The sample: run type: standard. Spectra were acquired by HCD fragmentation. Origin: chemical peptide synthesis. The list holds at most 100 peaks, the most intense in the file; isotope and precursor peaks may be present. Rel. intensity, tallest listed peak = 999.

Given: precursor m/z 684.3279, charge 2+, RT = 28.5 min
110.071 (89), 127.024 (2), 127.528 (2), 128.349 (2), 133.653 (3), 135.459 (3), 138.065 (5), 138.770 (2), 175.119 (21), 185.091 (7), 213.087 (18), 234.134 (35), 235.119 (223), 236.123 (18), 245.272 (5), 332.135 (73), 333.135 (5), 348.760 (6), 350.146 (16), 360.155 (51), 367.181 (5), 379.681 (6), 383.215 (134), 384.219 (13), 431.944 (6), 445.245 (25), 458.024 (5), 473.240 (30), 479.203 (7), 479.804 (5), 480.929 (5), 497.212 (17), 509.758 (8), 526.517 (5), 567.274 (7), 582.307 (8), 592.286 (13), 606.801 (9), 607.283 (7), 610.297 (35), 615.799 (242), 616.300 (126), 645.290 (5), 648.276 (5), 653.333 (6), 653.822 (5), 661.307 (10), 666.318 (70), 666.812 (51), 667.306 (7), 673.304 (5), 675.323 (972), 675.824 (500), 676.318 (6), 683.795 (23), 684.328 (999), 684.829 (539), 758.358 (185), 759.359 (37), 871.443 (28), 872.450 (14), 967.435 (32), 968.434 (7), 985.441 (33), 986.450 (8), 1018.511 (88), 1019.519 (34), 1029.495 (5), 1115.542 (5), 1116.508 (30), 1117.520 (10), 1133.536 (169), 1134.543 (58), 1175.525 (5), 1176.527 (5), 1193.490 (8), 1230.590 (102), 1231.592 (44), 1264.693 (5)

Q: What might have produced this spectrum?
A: HPDFLPYDHAR
Estimated confidence: very strong, 99%
Not ruled out: -

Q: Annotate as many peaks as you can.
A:
| m/z | ion |
|---|---|
| 175.119 | y1 |
| 383.215 | y3 |
| 661.307 | y5 |
| 758.358 | y6 |
| 379.681 | y6²⁺ |
| 871.443 | y7 |
| 1018.511 | y8 |
| 509.758 | y8²⁺ |
| 1133.536 | y9 |
| 567.274 | y9²⁺ |
| 1230.590 | y10 |
| 615.799 | y10²⁺ |
| 235.119 | b2 |
| 350.146 | b3 |
| 497.212 | b4 |
| 610.297 | b5 |
| 985.441 | b8 |
| 1116.508 | y9-NH3 |
| 607.283 | y10-NH3²⁺ |
| 332.135 | b3-H2O |
| 479.203 | b4-H2O |
| 592.286 | b5-H2O |
| 967.435 | b8-H2O |
| 1175.525 | b10-H2O |
| 582.307 | a5 |
| 675.323 | precursor-H2O²⁺ |
| 684.328 | precursor²⁺ |
| 185.091 | internal PD-CO |
| 213.087 | internal PD |
| 360.155 | internal PDF |
| 473.240 | internal PDFL |
| 110.071 | Imm-H |
| 236.123 | b2 13C |
| 333.135 | b3-H2O 13C |
| 384.219 | y3 13C |
| 616.300 | y10²⁺ 13C |
| 675.824 | precursor-H2O²⁺ 13C |
| 684.829 | precursor²⁺ 13C |
| 759.359 | y6 13C |
| 872.450 | y7 13C |
| 968.434 | b8-H2O 13C |
| 986.450 | b8 13C |
| 1019.519 | y8 13C |
| 1117.520 | y9-NH3 13C |
| 1134.543 | y9 13C |
| 1176.527 | b10-H2O 13C |
| 1231.592 | y10 13C |